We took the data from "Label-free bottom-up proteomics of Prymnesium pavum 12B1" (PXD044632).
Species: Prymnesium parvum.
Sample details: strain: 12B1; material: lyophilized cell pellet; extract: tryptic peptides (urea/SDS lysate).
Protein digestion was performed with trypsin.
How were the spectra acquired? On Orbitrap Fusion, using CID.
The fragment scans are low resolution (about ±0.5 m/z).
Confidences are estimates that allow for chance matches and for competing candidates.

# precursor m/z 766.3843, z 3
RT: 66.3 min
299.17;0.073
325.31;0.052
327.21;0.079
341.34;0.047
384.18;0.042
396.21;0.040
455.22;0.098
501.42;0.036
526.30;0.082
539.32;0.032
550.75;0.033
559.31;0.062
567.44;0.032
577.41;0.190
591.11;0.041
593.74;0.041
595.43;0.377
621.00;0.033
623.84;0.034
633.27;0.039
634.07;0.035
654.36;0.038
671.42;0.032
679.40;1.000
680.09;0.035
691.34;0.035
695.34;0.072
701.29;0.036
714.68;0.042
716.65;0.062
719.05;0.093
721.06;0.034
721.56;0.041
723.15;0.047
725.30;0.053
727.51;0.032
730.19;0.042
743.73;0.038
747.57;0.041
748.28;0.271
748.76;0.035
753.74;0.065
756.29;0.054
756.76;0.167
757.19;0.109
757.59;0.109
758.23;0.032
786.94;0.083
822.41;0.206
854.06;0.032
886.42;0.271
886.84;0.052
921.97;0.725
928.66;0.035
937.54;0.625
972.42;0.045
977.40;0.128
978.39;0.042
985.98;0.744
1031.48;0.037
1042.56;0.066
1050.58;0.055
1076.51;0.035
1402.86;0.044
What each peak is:
y6: 671.42
y9(2+) +QAM: 501.42
y11(2+) +AN: 593.74
y15(2+): 786.94
y17(2+) +QA: 886.42
y18(2+) +A: 921.97
y19(2+) +Q: 985.98
y20(2+) +L: 1042.56
y21(3+) +A: 719.05
b4: 327.21
b5 +Q: 455.22
b6 +A: 526.30
b8 +QA: 725.30
b16(2+): 748.28
y16(2+) or b9-H2O: 822.41
y19-H2O(2+) or y19-NH3(2+): 977.40
Sequences that fit:
#1 AAALQAQADAEAANQAMKPAVEK: 0.90
PTMs: none
Elemental formula: C96H161N29O34S
Theoretical neutral mass: 2296.1481 Da
Mass error: -7.4 ppm
Explained intensity: 41%
Bonds covered: 10 of 22
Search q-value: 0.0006
Source protein: SecA DEAD-like N-terminal domain-containing protein (AB1Y20_003044, A0AB34J9Q0)
Protein positions: 861-883
Measured neutral mass: 2296.131 Da